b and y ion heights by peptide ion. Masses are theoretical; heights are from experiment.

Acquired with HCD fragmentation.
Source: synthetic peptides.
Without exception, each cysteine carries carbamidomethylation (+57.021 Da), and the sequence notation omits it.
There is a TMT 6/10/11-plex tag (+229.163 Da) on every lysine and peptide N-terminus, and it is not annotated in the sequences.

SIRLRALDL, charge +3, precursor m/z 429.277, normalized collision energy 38
132.10 / 100.00 y1
247.13 / 54.84 y2
293.70 / 67.77 b3^2
317.20 / 48.39 b1
350.24 / 12.90 b4^2
428.29 / 22.58 b5^2
430.29 / 41.94 b2
463.81 / 19.36 b6^2
520.35 / 45.16 b7^2
577.86 / 6.45 b8^2
586.39 / 6.45 b3
587.35 / 41.94 y5
699.47 / 9.68 b4
700.44 / 29.05 y6

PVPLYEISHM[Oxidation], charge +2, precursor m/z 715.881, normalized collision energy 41
166.05 / 8.00 y1
303.11 / 18.01 y2
327.22 / 4.00 b1
390.14 / 9.00 y3
426.29 / 100.00 b2
523.34 / 6.00 b3
633.36 / 1.00 b9^2
636.43 / 72.02 b4
799.49 / 46.00 b5
928.53 / 87.01 b6
1041.62 / 14.00 b7
1128.65 / 12.00 b8

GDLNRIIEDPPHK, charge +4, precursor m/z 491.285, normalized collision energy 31
257.17 / 16.00 y2^2
305.70 / 17.00 y3^2
354.22 / 62.99 y4^2
376.28 / 9.00 y1
393.23 / 2.00 b5^2
402.22 / 5.00 b2
449.77 / 1.00 b6^2
506.31 / 2.00 b7^2
513.33 / 10.00 y2
520.97 / 2.00 y11^3
570.83 / 4.00 b8^2
610.39 / 5.00 y3
628.35 / 100.00 b9^2
629.35 / 18.99 b4
676.87 / 6.00 b10^2

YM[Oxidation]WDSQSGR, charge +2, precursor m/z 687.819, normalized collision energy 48
175.12 / 52.00 y1
232.14 / 21.00 y2
319.17 / 12.00 y3
393.23 / 56.01 b1
447.23 / 18.01 y4
534.26 / 100.00 y5
540.27 / 8.00 b2
649.29 / 10.00 y6
835.37 / 5.00 y7

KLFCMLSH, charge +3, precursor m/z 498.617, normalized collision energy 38
156.08 / 100.00 y1
243.11 / 28.00 y2
294.22 / 11.00 b1^2
350.76 / 23.00 b2^2
356.19 / 2.00 y3
424.29 / 31.01 b3^2
504.31 / 85.99 b4^2
569.83 / 37.99 b5^2
587.43 / 6.00 b1
626.37 / 13.00 b6^2
669.89 / 5.00 b7^2
700.51 / 2.00 b2
847.58 / 3.00 b3
1007.61 / 3.00 b4
1138.65 / 1.00 b5

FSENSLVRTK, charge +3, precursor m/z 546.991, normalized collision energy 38
317.22 / 8.00 y3^2
366.75 / 9.00 y4^2
376.28 / 62.01 y1
377.24 / 29.00 b1
423.29 / 8.00 y5^2
464.27 / 16.00 b2
466.81 / 47.00 y6^2
477.32 / 100.00 y2
523.83 / 64.01 y7^2
581.82 / 28.00 b8^2
588.35 / 10.00 y8^2
593.31 / 54.00 b3
631.87 / 64.99 y9^2
633.42 / 4.00 y3
707.36 / 43.99 b4
794.39 / 75.00 b5
907.47 / 35.01 b6
1006.54 / 9.00 b7
1262.73 / 3.00 y9

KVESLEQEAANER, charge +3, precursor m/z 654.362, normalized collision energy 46
175.12 / 100.00 y1
294.22 / 18.99 b1^2
304.16 / 11.00 y2
343.75 / 13.00 b2^2
408.27 / 52.98 b3^2
418.20 / 5.00 y3
451.79 / 39.99 b4^2
489.24 / 10.00 y4
508.33 / 21.00 b5^2
560.28 / 36.01 y5
572.85 / 45.00 b6^2
587.43 / 12.00 b1
636.88 / 28.00 b7^2
689.32 / 9.00 y6
701.40 / 14.00 b8^2
736.92 / 4.00 b9^2
815.54 / 4.00 b3
817.38 / 11.00 y7
902.57 / 4.00 b4
946.42 / 4.00 y8
1059.51 / 4.00 y9
1146.54 / 4.00 y10
1275.58 / 5.00 y11

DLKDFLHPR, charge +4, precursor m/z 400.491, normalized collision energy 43
175.12 / 39.99 y1
205.12 / 5.00 y3^2
272.17 / 47.00 y2
345.20 / 23.00 b1
408.27 / 14.00 b3^2
409.23 / 13.00 y3
458.28 / 5.00 b2
465.79 / 100.00 b4^2
522.31 / 4.00 y4
539.32 / 8.00 b5^2
669.38 / 2.00 y5

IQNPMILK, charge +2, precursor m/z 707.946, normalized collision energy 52
343.25 / 100.00 b1
376.28 / 49.00 y1
471.31 / 58.98 b2
489.36 / 25.00 y2
585.36 / 41.99 b3
602.44 / 8.00 y3
682.41 / 10.00 b4
733.48 / 2.00 y4
813.45 / 4.00 b5
830.54 / 3.00 y5

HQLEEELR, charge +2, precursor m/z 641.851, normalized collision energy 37
175.12 / 60.01 y1
288.20 / 100.00 y2
367.23 / 42.99 b1
369.21 / 14.00 b4^2
417.25 / 22.00 y3
433.73 / 27.00 b5^2
495.29 / 36.01 b2
498.25 / 21.00 b6^2
546.29 / 24.00 y4
554.80 / 2.00 b7^2
608.37 / 21.00 b3
675.33 / 9.00 y5
737.41 / 32.01 b4
788.41 / 24.00 y6
866.46 / 37.01 b5
916.47 / 41.99 y7
995.50 / 64.99 b6